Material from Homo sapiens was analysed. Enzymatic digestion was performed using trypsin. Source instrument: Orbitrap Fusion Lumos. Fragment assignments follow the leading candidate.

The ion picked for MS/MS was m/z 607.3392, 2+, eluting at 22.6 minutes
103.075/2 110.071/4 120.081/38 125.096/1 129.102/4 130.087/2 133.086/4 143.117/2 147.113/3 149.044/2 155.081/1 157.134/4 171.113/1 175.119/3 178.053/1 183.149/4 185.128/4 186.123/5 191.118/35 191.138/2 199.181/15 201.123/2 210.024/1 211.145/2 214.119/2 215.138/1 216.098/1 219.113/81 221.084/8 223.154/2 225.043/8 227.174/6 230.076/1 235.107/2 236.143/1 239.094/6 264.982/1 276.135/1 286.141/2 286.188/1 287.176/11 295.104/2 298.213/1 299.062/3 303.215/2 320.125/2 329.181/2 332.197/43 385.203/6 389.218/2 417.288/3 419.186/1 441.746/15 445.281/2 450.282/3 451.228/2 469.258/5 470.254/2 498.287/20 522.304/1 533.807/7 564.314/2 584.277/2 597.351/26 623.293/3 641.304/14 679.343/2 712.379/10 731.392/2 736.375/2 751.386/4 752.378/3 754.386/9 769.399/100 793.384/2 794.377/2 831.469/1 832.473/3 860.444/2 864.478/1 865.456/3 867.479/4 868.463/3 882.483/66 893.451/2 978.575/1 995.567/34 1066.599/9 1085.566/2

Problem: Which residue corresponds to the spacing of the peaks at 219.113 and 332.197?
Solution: The interval measures 113.084 and matches leucine or isoleucine (L/I), residue mass 113.084.

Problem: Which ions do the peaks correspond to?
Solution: y1 +K at 147.113 | y2 +R at 303.215 | y3 +F at 450.282 | y4 +F at 597.351 | y5 +D at 712.379 | y6 +G at 769.399 | y6++ at 385.203 | y7 +L at 882.483 | y7++ at 441.746 | y8 +L at 995.567 | y8++ at 498.287 | y9 +A at 1066.599 | y9++ at 533.807 | b2 +FA at 219.113 | b3 +L at 332.197 | b4 +L at 445.281 | y1-H2O at 129.102 | y1-NH3 at 130.087 | y2-NH3 at 286.188 | y6-H2O at 751.386 | y6-NH3 at 752.378 | y7-H2O at 864.478 | y7-NH3 at 865.456 | b8-H2O at 893.451 | a2 at 191.118 | a4 at 417.288 | internal-LG-CO at 143.117 | internal-AL-CO at 157.134 | internal-LG at 171.113 | internal-AL at 185.128 | internal-LL-CO at 199.181 | internal-LL at 227.174 | internal-LGD at 286.141 | internal-ALL at 298.213 | internal-GDF at 320.125 | imm F at 120.081

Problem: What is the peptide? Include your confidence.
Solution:
1) FALLGDFFRK (confident)